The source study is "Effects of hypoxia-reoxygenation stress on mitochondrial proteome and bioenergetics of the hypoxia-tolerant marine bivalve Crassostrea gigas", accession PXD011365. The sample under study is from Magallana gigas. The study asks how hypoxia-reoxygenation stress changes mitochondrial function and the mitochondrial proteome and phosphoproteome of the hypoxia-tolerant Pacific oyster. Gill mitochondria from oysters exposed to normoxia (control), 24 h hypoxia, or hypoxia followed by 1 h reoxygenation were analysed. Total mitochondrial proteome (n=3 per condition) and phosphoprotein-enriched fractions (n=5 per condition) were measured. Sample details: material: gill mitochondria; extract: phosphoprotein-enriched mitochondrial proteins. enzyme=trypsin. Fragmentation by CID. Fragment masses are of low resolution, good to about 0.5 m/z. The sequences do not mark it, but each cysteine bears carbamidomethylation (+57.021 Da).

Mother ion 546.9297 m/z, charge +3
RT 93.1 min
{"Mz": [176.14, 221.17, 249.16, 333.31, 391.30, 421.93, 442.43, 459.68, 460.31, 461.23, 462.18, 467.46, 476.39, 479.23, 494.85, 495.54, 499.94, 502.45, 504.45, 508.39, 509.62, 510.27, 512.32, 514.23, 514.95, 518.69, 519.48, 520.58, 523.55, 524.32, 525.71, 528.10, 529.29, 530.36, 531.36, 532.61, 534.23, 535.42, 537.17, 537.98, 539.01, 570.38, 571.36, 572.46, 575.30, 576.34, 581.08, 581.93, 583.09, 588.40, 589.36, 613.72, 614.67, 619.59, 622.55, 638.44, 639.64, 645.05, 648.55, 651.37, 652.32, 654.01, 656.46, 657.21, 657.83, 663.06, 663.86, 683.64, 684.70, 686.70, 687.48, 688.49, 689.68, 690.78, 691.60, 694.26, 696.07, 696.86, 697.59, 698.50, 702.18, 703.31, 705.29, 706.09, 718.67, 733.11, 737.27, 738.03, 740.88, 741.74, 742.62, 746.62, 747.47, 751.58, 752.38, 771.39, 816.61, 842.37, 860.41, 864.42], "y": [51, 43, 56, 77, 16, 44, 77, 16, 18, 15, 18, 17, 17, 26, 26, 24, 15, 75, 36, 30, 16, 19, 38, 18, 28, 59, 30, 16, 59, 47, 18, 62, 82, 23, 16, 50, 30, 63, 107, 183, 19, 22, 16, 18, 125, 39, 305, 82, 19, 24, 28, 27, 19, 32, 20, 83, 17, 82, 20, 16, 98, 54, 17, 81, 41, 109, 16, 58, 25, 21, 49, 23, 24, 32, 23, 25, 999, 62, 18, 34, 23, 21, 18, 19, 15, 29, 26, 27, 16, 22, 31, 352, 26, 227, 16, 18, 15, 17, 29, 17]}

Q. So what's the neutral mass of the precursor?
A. Mass (neutral) 1637.767 Da, computed as (m/z − 1.00728) × 3.

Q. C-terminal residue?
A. K = lysine.

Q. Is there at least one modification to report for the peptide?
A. No reportable modification.

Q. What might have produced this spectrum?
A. FTDDDRNSILEWK
Probability: 99%

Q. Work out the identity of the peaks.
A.
y2	333.31
y4	575.30
y9²⁺	581.08
y10²⁺	638.44
y11²⁺	696.07
y12²⁺	746.62
b2	249.16
b4	479.23
b11-H2O²⁺	645.05
a2	221.17
y4+i	576.34

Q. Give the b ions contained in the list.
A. b2 and b4.

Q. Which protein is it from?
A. Rho GDP-dissociation inhibitor 3 (A0A8W8LTW2), residues 192 to 204; the same sequence is also encoded elsewhere (other genes: 2).